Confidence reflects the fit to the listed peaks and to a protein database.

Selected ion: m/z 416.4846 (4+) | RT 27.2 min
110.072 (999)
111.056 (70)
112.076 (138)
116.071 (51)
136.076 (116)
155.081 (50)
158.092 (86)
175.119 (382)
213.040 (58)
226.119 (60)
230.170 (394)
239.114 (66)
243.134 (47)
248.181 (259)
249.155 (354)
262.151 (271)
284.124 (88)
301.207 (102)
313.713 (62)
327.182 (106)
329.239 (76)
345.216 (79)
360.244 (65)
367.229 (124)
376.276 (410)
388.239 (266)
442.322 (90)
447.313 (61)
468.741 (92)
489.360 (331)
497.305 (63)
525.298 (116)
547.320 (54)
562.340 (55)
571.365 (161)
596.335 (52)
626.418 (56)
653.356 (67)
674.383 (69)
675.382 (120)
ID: (+229.16)-ASHAGPADTHLK(+229.16) [99%]
Share of listed intensity explained: 56%; Backbone bonds with an ion: 9 of 11
Fragment matches: [(110.072, "Imm-H"), (376.276, "y1"), (230.170, "tag ion"), (489.360, "y2"), (388.239, "b2"), (525.298, "b3"), (327.182, "b5++"), (301.207, "b1"), (468.741, "b8++"), (284.124, "int. PAD"), (653.356, "b5"), (239.114, "int. TH"), (360.244, "a2"), (497.305, "a3"), (313.713, "y3++"), (226.119, "int. AGP"), (626.418, "y3"), (596.335, "b4"), (155.081, "int. GP")]

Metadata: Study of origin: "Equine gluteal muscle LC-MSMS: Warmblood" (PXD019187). Derived from Equus caballus. Recorded for this sample: strain: Warmblood; material: gluteus medius muscle; mixed groups: myofibrillar myopathy and control horses in one TMT10 set; extract: RIPA buffer protein extract, tryptic peptides. Digestion enzyme: trypsin. Instrument of acquisition: Q Exactive HF.